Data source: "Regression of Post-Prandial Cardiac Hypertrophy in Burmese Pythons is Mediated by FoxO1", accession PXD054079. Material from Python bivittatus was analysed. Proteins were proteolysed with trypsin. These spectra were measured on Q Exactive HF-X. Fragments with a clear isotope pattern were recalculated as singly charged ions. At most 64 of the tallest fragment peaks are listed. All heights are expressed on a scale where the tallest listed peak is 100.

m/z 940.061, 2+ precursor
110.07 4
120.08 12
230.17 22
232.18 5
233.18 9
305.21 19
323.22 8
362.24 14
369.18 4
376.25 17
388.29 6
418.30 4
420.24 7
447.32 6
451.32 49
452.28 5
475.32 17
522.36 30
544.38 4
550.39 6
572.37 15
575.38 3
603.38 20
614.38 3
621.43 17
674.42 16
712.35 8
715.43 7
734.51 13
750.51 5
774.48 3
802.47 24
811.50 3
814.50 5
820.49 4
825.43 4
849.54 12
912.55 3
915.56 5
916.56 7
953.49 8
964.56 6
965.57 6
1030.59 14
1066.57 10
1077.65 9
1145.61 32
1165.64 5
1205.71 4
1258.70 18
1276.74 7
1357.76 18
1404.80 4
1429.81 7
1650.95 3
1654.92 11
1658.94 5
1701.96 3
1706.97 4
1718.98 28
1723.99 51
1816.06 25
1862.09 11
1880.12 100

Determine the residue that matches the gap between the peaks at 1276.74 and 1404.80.
The separation is 128.06, consistent with glutamine (Q) at residue mass 128.06.

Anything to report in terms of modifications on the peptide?
Yes. Mods: a TMTpro tag on the N-terminus and a TMTpro tag on K12.

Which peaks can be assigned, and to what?
y1+: 451.32
y2+: 522.36
y3+: 621.43
y4+: 734.51
y5+: 849.54
y6+: 964.56
y7+: 1077.65
y8+: 1205.71
y9+: 1276.74
y10+: 1404.80
b1+: 362.24
b2+: 475.32
b3+: 603.38
b4+: 674.42
b5+: 802.47
b6+: 915.56
b7+: 1030.59
b8+: 1145.61
b9+: 1258.70
b10+: 1357.76
a2+: 447.32
a3+: 575.38
a5+: 774.48
cleaved tag: 305.21
y6+ isotope: 965.57

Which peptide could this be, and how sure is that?
1) [+304.2071]-GIQAQIDDIVAK[+304.2071]	confident, 99%

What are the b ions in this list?
b1, b2, b3, b4, b5, b6, b7, b8, b9 and b10.

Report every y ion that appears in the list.
y1, y2, y3, y4, y5, y6, y7, y8, y9 and y10.